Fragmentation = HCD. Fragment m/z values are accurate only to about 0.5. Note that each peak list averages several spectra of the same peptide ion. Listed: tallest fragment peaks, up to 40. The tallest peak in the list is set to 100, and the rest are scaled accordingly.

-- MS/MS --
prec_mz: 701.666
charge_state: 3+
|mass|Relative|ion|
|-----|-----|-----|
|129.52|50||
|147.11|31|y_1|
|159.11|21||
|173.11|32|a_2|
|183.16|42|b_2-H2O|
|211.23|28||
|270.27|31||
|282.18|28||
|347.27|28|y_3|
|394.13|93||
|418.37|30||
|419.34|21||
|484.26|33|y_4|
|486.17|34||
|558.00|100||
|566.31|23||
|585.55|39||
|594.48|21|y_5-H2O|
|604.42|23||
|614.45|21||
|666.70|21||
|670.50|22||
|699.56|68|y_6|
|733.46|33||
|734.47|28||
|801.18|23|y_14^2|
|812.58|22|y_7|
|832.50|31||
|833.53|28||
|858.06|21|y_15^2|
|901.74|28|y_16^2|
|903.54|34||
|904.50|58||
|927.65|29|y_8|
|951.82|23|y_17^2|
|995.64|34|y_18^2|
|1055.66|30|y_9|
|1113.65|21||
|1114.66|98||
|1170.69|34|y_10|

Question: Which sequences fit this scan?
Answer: ISTSNSDDLDQDLSQHSIK [very strong]

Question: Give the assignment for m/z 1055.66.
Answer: The signal at m/z 1055.66 is annotated y_9: the last 9 residues (QDLSQHSIK), charge 1+.

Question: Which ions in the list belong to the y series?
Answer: y1, y3, y4, y6, y7, y8, y9, y10, y14, y15, y16, y17 and y18.